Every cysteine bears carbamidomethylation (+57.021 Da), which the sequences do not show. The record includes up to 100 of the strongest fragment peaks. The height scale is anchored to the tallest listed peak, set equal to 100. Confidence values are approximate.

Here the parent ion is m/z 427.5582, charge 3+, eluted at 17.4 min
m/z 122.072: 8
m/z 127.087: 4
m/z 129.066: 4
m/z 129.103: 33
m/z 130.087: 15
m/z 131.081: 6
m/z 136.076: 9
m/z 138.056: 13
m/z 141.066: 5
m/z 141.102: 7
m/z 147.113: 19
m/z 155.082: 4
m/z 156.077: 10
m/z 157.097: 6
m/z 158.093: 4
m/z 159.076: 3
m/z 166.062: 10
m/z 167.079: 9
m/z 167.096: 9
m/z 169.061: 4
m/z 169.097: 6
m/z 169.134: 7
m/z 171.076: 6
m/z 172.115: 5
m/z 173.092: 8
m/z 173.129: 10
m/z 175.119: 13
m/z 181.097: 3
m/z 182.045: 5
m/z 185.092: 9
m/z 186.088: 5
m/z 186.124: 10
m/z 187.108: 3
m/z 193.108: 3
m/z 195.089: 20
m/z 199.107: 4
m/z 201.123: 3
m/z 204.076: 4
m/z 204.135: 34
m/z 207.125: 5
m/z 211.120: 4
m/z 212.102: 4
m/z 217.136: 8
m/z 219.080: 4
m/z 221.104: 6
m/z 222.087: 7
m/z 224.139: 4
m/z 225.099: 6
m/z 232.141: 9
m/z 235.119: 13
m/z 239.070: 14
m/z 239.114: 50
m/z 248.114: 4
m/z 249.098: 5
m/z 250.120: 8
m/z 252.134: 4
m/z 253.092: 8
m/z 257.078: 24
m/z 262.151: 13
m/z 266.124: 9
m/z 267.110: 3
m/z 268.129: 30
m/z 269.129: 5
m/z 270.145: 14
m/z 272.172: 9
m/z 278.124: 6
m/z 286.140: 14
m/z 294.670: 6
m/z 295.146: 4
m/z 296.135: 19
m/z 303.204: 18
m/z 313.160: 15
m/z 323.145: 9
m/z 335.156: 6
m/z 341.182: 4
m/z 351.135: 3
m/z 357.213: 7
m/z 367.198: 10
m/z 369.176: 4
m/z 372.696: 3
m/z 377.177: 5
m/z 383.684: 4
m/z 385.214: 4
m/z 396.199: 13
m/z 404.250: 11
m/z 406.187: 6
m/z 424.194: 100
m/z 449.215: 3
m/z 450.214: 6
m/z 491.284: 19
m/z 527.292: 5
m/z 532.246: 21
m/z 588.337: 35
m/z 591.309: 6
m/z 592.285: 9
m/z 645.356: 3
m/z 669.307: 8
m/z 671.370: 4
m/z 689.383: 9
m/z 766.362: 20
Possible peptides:
- THGQPATPSTVGK 0.99
Chemical formula: C54H89N17O19; Error: +0.6 ppm; Explained intensity: 49%; Protein's organism: Proteus mirabilis; Measured neutral mass: 1279.653 Da
What each peak is: 147.113 -> y1 +K, 204.135 -> y2 +G, 303.204 -> y3 +V, 404.250 -> y4 +T, 491.284 -> y5 +S, 588.337 -> y6 +P, 294.670 -> y6^2+, 689.383 -> y7 +T, 239.114 -> b2 +TH, 296.135 -> b3 +G, 424.194 -> b4 +Q, 592.285 -> b6 +PA, 129.103 -> y1-H2O, 130.087 -> y1-NH3, 186.124 -> y2-H2O, 187.108 -> y2-NH3, 671.370 -> y7-H2O, 221.104 -> b2-H2O, 278.124 -> b3-H2O, 406.187 -> b4-H2O, 211.120 -> a2, 396.199 -> a4, 252.134 -> int. PAT-H2O, 268.129 -> int. TPS-H2O, 270.145 -> int. PAT, 286.140 -> int. TPS, 323.145 -> int. HGQ, 367.198 -> int. PATP

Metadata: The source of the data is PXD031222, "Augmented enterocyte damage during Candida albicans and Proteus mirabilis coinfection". Organisms in this study: Candida albicans and Proteus mirabilis HI4320. Conditions of this sample: strain: HI4320; medium: KBM cell culture medium; treatment: none (unconditioned medium); time: 5 h. enzyme=trypsin. Recorded on Q Exactive HF.